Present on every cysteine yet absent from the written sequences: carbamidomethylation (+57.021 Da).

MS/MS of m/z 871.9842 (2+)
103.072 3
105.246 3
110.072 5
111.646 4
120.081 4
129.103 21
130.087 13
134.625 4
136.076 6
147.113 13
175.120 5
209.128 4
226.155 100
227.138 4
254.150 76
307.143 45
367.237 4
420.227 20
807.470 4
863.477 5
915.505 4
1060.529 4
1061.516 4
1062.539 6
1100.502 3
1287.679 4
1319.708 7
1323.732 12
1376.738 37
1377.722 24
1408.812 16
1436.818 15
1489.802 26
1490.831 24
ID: [Delta:H(2)C(2)]-NILGGTVFREPIICK
Confidence in the match: strong, 85%
Next best: something unlisted [very weak, 15%]
Explained intensity: 76%
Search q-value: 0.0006
Protein: Isocitrate dehydrogenase [NADP], mitochondrial (IDH2, P48735)
Position in protein: 141-155
Measured neutral mass: 1741.954 Da
Order not fixed by the main ion series: N1-I2, G5-F8, R9-I12
Peak identities: 147.113: y1 +K; 307.143: y2 +C; 420.227: y3 +I; 915.505: y7; 1319.708: y11; 1376.738: y12 +G; 1489.802: y13 +L; 254.150: b2 +[Delta:H(2)C(2)]-NI; 367.237: b3 +L; 1323.732: b12; 1436.818: b13 +I; 129.103: y1-H2O; 130.087: y1-NH3; 226.155: a2; 863.477: p-NH3++; 120.081: imm F

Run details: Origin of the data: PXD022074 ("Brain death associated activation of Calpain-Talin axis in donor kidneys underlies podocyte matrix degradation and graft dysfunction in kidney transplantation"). This sample is of Homo sapiens origin. Experimental condition: run type: fraction series; material: kidney cortex biopsy, pooled; fraction: gel slice 14. Protein digestion was performed with trypsin. Source instrument: Q Exactive HF.